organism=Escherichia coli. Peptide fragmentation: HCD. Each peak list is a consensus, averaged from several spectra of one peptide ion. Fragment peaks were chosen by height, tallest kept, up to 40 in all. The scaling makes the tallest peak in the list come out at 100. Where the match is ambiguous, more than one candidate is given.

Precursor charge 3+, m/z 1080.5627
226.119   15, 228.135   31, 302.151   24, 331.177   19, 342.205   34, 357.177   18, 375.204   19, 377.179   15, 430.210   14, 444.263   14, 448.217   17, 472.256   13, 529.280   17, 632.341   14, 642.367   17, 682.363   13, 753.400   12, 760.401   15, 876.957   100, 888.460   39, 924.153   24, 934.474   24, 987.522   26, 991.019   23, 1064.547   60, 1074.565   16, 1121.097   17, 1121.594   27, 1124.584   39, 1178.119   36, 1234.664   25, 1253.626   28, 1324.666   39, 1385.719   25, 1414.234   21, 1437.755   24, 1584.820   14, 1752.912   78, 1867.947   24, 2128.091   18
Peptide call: VEIAGPGFIN[Deamidated]IFLDPAFLAEHVQQALASDR 0.99
Mods: deamidation on N10 | Chemical formula: C149H227N37O44 | Calculated mass: 3238.6663 Da | Bond coverage: 19 of 29 | Protein: Arginine--tRNA ligase (argS, P11875) | Residues: 75-104 | Residues whose order the peaks leave open: V1-I3, P6-N10, A16-F17, A25-L26, S28-R30
Matched peaks: {"int AGP": 226.119, "int VQ": 228.135, "int PGF": 302.151, "b3": 342.205, "y3": 377.179, "y4-H2O": 430.210, "y4": 448.217, "y6": 632.341, "b8-H2O": 753.400, "y7": 760.401, "y16(2+)": 876.957, "y8": 888.460, "y17(2+)": 934.474, "y9": 987.522, "y18(2+)": 991.019, "y19(2+)": 1064.547, "prec-H2O(3+)": 1074.565, "y20(2+)": 1121.097, "y20(2+) M+1": 1121.594, "y10": 1124.584, "y11": 1253.626, "y12": 1324.666, "y25(2+)": 1385.719, "y26(2+)": 1414.234, "y13": 1437.755, "b15": 1584.820, "y16": 1752.912, "y17": 1867.947, "y19": 2128.091}